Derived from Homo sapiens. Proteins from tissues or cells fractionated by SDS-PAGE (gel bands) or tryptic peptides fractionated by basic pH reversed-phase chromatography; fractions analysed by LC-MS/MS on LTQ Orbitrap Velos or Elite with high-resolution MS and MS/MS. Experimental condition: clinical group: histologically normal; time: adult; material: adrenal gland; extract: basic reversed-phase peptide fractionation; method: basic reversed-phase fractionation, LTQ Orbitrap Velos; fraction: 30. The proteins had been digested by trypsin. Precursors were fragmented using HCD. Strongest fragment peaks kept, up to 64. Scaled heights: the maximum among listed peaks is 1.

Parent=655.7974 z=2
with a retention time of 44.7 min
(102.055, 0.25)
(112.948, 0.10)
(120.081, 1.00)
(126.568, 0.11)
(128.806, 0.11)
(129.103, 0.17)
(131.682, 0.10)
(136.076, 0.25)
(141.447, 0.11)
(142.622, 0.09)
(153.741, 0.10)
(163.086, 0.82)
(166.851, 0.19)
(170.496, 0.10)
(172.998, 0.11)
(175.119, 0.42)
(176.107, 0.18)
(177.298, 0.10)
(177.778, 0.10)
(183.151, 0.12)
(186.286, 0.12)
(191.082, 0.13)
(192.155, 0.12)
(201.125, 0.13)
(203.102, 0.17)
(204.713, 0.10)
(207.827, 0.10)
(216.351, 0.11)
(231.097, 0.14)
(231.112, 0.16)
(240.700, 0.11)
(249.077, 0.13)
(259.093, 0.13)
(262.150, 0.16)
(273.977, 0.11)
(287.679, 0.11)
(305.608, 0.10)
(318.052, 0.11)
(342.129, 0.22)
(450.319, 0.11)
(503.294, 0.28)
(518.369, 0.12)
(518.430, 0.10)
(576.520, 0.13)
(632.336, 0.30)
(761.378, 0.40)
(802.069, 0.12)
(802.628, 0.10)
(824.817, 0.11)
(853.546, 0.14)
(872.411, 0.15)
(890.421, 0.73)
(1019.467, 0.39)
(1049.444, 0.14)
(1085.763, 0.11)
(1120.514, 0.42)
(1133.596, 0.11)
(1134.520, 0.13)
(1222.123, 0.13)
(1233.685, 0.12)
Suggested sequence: [Carbamyl]-FTEEEEQLSR - almost certain
Modified residues: carbamylation on the N-terminus
Molecular formula: C54H83N15O23
Intensity explained: 54%
Cleavages seen: 8 of 9
Source protein: Cocaine esterase (CES2, O00748)
Residues: 476-485
Organism: Homo sapiens
Neutral mass: 1309.580 Da
Residues the ladder does not order: Q7-L8
Identified fragments:
* 102.055 = imm. E
* 120.081 = imm. F
* 163.086 = a1
* 175.119 = y1
* 191.082 = b1
* 201.125 = internal-LS
* 203.102 = internal-TE-CO
* 231.097 = internal-TE
* 259.093 = internal-EE
* 262.150 = y2
* 503.294 = y4
* 632.336 = y5
* 761.378 = y6
* 872.411 = y7-H2O
* 890.421 = y7
* 1019.467 = y8
* 1049.444 = b8
* 1120.514 = y9